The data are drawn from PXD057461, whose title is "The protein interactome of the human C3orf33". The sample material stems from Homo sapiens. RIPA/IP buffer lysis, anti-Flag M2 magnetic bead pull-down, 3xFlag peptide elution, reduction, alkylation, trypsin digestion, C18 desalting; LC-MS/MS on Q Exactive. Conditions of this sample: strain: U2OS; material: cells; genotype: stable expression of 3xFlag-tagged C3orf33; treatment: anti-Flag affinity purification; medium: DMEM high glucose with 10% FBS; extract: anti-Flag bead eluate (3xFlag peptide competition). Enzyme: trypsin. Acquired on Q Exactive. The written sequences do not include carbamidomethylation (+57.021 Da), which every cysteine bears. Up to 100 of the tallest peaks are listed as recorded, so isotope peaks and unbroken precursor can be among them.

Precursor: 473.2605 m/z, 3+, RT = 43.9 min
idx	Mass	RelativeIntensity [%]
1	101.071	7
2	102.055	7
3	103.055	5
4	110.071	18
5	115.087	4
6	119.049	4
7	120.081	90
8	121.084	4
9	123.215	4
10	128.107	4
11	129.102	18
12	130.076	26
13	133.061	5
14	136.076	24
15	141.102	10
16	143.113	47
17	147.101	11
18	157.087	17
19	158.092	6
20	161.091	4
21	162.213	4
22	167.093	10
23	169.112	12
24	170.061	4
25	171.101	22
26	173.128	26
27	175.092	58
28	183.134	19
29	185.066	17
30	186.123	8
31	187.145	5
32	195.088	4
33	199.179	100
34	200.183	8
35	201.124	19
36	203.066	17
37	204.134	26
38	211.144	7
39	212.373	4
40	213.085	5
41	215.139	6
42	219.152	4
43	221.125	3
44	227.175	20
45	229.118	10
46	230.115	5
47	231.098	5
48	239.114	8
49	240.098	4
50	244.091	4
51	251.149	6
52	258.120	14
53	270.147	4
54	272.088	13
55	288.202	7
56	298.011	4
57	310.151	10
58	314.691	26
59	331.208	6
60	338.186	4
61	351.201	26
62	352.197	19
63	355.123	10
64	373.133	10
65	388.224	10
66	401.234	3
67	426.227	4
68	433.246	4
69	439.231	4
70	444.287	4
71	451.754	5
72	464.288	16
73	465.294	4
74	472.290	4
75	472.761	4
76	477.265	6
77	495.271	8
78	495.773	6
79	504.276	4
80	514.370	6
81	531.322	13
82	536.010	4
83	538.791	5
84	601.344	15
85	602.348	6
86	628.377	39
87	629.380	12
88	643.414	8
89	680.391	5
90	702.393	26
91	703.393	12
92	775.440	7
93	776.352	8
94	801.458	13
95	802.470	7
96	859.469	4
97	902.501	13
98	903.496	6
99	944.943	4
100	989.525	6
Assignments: nothing assigned
First choice: no reliable match